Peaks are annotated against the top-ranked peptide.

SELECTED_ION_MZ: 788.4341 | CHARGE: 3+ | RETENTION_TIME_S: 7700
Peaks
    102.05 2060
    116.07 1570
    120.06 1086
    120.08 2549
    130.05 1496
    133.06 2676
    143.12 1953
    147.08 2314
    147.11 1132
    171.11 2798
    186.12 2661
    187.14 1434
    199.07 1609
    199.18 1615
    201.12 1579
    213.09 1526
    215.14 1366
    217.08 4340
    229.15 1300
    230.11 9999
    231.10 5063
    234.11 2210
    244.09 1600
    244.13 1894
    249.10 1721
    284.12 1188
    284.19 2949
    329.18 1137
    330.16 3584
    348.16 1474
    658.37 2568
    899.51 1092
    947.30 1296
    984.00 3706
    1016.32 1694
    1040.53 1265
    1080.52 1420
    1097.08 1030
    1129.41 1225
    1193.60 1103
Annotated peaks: 102.05 (immonium E); 143.12 (a2); 147.11 (y1); 171.11 (b2); 201.12 (y2-17); 284.19 (b3); 329.18 (ITN internal); 658.37 (y6); 899.51 (y8); 984.00 (y18^2+); 1040.53 (y19^2+); 1080.52 (b10); 1097.08 (y20^2+); 1193.60 (b11)
Hits:
#1 AVLITNSDMLILSALQPETIAK plus a sodium ion in place of a proton (+21.982 Da), site not determined	0.40
Precursor neutral mass: 2362.280 Da

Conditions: This sample is of Blautia producta ATCC 27340 = DSM 2950 origin. Sample details: strain: DSM 2950; genome: CP039126; material: cells; time: exponential phase; medium: YCFA; extract: low-molecular-weight fraction, basic depletion (ACN/TEAB). The proteins were cleaved with trypsin. Spectra were acquired by HCD fragmentation.